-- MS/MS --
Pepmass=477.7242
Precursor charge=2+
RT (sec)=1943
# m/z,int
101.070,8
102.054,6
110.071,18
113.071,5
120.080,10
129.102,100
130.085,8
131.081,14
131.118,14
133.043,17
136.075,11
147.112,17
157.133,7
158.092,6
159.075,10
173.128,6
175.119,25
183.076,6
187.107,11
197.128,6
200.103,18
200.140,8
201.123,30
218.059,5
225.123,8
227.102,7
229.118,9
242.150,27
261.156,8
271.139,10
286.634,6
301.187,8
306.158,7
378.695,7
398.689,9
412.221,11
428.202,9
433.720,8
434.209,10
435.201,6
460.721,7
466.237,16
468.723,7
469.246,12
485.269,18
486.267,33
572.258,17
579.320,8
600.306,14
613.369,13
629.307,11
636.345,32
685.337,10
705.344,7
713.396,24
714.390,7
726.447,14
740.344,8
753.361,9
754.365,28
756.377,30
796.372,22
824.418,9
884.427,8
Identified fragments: 175.12 is y1, 466.24 is y3, 579.32 is y4, 636.35 is y5, 796.37 is y6, 398.69 is y6²⁺, 159.08 is b2, 158.09 is y1-NH3, 131.08 is a2, 468.72 is precursor-H2O²⁺, 101.07 is imm(Q), 133.04 is imm(C(cam)), 136.08 is imm(Y)
Hits:
- GTC[Carbamidomethyl]GIQYR, 0.99
Modified residues: carbamidomethylation on C3
Precursor error: -5.3 ppm
Share of listed intensity explained: 21%
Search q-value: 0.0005
Neutral mass: 953.434 Da
Residues whose order the peaks leave open: G1-T2, Q6-Y7

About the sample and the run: This sample is of Cricetulus griseus origin. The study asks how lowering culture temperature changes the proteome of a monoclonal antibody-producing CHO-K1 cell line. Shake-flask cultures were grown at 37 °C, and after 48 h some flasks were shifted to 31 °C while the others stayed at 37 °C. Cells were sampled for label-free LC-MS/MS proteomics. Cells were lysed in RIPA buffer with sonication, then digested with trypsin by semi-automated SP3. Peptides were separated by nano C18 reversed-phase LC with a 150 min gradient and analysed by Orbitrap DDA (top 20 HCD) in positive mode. The sample: strain: CHO-K1 (monoclonal antibody producing); material: cells; medium: SFM-II; treatment: 37 °C (no shift). Enzyme used for proteolysis: trypsin. Spectra were acquired by HCD fragmentation; the instrument was Orbitrap Eclipse.